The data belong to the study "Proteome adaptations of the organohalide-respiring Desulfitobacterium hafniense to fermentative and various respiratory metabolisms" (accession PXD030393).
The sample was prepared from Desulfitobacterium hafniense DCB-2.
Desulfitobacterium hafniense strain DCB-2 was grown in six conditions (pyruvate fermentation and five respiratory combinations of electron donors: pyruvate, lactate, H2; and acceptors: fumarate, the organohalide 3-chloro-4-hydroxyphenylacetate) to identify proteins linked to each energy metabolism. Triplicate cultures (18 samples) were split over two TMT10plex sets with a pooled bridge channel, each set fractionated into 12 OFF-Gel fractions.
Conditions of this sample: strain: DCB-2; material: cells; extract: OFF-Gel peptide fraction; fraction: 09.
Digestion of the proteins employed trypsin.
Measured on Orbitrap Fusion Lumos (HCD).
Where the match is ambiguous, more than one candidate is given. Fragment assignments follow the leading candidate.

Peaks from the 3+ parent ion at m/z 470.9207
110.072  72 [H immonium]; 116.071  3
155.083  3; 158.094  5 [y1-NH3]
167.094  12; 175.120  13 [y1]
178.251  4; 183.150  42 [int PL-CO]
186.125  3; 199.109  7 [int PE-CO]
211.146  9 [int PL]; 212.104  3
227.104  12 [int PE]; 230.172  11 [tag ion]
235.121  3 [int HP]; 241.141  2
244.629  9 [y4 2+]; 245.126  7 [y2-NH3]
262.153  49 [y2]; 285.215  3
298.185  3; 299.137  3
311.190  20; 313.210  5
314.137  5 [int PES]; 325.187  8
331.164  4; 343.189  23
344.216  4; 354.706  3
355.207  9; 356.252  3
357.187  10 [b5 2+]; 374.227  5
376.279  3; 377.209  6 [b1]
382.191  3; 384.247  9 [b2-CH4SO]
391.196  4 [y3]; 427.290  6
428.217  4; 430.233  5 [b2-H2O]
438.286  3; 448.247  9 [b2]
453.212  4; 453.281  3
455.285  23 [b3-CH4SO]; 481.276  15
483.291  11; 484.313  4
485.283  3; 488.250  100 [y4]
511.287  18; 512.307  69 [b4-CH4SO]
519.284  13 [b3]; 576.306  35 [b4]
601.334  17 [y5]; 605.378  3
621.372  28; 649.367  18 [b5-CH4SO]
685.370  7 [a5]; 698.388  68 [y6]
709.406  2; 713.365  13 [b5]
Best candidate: [TMT6plex]-M[Oxidation]AAGHPLPESR - 99%
Mods: a TMT 6/10/11-plex tag on the N-terminus and oxidation on M1 | Theoretical neutral mass: 1409.7288 Da | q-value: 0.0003 | Source protein: Glucose-6-phosphate isomerase (pgi, B8G1G1) | Protein positions: 515-525 | Organism: Desulfitobacterium hafniense | Residues whose order the peaks leave open: none